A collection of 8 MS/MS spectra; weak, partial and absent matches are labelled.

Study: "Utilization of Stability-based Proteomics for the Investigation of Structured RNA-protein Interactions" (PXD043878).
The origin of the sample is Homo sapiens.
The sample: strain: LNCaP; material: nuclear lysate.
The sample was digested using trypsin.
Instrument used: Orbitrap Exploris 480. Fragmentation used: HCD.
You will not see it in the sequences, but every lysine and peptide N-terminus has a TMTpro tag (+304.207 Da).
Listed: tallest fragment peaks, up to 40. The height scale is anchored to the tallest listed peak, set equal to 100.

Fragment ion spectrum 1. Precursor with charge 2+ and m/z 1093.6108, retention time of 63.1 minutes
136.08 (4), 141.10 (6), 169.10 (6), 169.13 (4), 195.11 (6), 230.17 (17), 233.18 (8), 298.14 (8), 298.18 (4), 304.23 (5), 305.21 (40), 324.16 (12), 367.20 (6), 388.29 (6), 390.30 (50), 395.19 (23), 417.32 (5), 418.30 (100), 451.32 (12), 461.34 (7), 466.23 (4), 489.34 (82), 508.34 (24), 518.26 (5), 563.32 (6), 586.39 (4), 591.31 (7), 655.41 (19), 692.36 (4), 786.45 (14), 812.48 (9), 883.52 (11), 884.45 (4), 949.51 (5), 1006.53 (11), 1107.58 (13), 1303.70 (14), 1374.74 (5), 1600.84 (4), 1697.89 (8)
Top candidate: IAPPEAPVTGYMFGK
Posterior probability: 99%
Mods: only the fixed ones; Cleavages seen: 12 of 14; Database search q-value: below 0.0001
Fragment annotation:
451.32 y1
508.34 y2
655.41 y3
786.45 y4
949.51 y5
1006.53 y6
1107.58 y7
1303.70 y9
1374.74 y10
1600.84 y12
1697.89 y13
418.30 b1
489.34 b2
586.39 b3
812.48 b5
883.52 b6
390.30 a1
461.34 a2
141.10 int. AP-28
169.10 int. AP
195.11 int. PP
298.14 int. PEA
298.18 int. PVT
324.16 int. PPE
395.19 int. APPE
518.26 int. PVTGY
591.31 int. PPEAPV
136.08 Imm-Y
305.21 cleaved tag

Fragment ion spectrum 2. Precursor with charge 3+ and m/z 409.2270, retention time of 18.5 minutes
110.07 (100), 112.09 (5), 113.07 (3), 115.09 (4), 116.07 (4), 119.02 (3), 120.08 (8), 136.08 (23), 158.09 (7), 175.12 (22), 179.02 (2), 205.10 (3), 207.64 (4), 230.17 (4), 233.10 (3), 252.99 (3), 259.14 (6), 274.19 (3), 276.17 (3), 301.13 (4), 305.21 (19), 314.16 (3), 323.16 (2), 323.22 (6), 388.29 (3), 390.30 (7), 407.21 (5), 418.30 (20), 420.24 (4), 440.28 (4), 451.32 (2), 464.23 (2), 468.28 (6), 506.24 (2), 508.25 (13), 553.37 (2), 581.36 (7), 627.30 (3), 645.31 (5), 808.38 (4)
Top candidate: LYHTMTR
Posterior probability: 99%
Mods: only the fixed ones; Cleavages seen: 6 of 6; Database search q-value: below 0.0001
Fragment annotation:
175.12 y1
276.17 y2
407.21 y3
508.25 y4
645.31 y5
323.16 y5(2+)
808.38 y6
418.30 b1
581.36 b2
158.09 y1-17
259.14 y2-17
627.30 y5-18
314.16 y5-18(2+)
390.30 a1
553.37 a2
205.10 int. TM-28
233.10 int. TM
301.13 int. YH
110.07 Imm-H
112.09 Imm-R-17
136.08 Imm-Y
305.21 cleaved tag

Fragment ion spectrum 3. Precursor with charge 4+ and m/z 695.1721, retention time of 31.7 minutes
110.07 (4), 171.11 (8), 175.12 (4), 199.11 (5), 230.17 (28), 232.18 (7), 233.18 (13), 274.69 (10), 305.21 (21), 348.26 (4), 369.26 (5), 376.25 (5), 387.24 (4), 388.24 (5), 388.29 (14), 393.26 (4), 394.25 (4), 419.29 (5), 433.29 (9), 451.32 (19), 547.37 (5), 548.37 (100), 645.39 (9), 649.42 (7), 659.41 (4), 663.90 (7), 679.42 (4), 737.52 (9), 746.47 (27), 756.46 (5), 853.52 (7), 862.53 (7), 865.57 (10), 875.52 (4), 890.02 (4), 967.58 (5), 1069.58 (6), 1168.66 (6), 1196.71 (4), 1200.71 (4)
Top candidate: AKM(ox)QASIEKGGSLPK
Posterior probability: 90%
Mods: oxidation on M3; Cleavages seen: 4 of 14; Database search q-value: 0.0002
Fragment annotation:
451.32 y1
548.37 y2
274.69 y2(2+)
862.53 y6
376.25 b1
394.25 y5-18(2+)
348.26 a1
305.21 cleaved tag

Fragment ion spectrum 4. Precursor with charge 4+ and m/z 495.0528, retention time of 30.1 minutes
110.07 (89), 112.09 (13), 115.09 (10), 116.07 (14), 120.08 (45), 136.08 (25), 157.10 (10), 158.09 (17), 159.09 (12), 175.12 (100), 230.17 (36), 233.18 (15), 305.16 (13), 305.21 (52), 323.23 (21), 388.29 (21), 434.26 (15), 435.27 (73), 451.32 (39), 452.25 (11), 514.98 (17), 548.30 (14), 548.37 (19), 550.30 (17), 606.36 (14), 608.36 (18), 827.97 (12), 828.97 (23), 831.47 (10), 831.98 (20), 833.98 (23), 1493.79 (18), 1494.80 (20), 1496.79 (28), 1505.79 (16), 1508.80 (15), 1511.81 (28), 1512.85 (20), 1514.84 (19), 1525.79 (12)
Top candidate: EKKEDIFR
Posterior probability: 99%
Mods: only the fixed ones; Cleavages seen: 4 of 7; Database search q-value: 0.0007
Fragment annotation:
175.12 y1
435.27 y3
550.30 y4
434.26 b1
514.98 b5(3+)
158.09 y1-17
305.16 y2-17
112.09 Imm-R-17
120.08 Imm-F
305.21 cleaved tag

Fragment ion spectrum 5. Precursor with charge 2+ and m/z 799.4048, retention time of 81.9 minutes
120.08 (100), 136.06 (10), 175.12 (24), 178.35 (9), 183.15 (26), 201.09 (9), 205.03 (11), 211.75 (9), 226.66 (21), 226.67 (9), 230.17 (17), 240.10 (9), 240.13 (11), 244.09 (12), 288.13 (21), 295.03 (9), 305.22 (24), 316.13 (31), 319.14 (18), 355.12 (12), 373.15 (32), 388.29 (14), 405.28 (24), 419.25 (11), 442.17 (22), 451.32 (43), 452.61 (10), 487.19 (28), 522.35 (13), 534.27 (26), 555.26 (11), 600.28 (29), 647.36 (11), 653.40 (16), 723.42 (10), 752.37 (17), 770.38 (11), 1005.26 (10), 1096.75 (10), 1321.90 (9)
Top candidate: WNM(ox)QALDMIR
Posterior probability: 90%
Mods: oxidation on M3; Cleavages seen: 5 of 9; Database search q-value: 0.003
Fragment annotation:
175.12 y1
419.25 y3
534.27 y4
647.36 y5
752.37 b3
305.22 cleaved tag

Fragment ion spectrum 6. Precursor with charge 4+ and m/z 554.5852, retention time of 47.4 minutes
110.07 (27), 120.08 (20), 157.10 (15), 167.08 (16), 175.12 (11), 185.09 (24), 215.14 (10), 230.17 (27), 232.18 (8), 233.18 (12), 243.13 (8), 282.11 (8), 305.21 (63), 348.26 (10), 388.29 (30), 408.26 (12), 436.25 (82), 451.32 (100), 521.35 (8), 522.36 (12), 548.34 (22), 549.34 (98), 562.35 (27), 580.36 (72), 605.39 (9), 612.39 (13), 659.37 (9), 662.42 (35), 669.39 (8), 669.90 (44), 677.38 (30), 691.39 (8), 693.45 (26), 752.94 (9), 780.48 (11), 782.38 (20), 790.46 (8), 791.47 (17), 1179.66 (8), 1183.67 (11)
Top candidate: MLIEKDPSLEK
Posterior probability: 99%
Mods: only the fixed ones; Cleavages seen: 10 of 10; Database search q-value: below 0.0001
Fragment annotation:
451.32 y1
580.36 y2
693.45 y3
780.48 y4
436.25 b1
549.34 b2
662.42 b3
791.47 b4
612.39 b5(2+)
669.90 b6(2+)
562.35 y2-18
752.94 b8-18(2+)
408.26 a1
521.35 a2
157.10 int. PS-28
167.08 int. PS-18
185.09 int. PS
215.14 int. IE-28
243.13 int. IE
548.34 int. KD
659.37 int. EKD-18
677.38 int. EKD
790.46 int. IEKD
305.21 cleaved tag

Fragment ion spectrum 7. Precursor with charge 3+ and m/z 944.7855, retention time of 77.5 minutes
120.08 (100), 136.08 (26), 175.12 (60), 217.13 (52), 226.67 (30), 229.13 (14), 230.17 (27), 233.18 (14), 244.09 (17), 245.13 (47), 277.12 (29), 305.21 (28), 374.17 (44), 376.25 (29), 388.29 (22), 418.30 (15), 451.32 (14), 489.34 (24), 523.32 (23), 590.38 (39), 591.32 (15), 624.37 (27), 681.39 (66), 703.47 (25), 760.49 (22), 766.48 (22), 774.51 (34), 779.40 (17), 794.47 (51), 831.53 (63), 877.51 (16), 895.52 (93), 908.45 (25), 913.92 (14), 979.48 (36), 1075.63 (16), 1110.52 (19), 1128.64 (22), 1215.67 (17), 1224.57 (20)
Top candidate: FATGITPFEFENM(ox)AESTGMYLR
Posterior probability: 60%
Other candidates: FATGITPFEFENMAESTGM(ox)YLR 25%
The fragments leave the site open.
Fragment annotation for the first candidate:
175.12 y1
523.32 b2
624.37 b3
681.39 b4
794.47 b5
895.52 b6
1110.52 y10-64
1224.57 y11-64
877.51 b6-18
766.48 a5
374.17 int. PFE
120.08 Imm-F
136.08 Imm-Y
305.21 cleaved tag

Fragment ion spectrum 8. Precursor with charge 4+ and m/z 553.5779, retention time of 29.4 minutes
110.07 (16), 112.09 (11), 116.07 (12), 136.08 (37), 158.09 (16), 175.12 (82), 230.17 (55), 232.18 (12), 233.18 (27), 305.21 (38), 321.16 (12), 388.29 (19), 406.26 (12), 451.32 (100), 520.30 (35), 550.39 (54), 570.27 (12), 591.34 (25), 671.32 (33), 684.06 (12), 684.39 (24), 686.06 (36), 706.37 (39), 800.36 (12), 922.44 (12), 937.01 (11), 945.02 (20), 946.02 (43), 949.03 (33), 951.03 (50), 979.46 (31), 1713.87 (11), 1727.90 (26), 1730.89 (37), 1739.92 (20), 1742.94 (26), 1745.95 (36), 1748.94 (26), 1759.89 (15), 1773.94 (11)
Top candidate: KLEKETTMYR
Posterior probability: 90%
Mods: only the fixed ones; Cleavages seen: 4 of 9; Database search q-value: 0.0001
Fragment annotation:
175.12 y1
570.27 y4
671.32 y5
800.36 y6
158.09 y1-17
321.16 y2-17
112.09 Imm-R-17
136.08 Imm-Y
305.21 cleaved tag